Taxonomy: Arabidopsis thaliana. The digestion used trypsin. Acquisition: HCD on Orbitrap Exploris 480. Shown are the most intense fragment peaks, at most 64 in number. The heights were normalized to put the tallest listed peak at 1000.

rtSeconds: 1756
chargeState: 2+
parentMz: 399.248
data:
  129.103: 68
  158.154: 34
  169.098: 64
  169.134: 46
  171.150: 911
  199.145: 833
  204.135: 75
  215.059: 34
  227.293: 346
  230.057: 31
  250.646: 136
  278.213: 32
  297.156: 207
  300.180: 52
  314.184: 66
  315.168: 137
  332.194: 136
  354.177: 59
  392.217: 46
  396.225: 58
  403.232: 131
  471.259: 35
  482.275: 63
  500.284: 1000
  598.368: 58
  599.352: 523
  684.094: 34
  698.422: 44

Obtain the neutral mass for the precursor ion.
The expression (m/z − 1.00728) × 2 evaluates to 796.481 Da.

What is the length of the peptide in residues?
The peptide is 7 residues long.

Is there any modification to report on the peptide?
No, none to report.

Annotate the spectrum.
500.284 y(4) | 171.150 a(2) | 199.145 b(2) | 599.352 y(5) | 250.646 y(4)^2 | 482.275 y(4)-18 | 300.180 y(5)^2 | 698.422 y(6)

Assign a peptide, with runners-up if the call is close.
- VVVEPVR (confidence 90%)

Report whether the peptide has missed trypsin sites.
Missed cleavages: none.

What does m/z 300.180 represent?
The peak at m/z 300.180 is y(5)^2: the last 5 residues (VEPVR), charge 2+.

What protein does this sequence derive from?
Protein WHAT'S THIS FACTOR 1 homolog, chloroplastic (At4g01037, A0MFS5), residues 67 to 73; it is shared, with other genes numbering 1.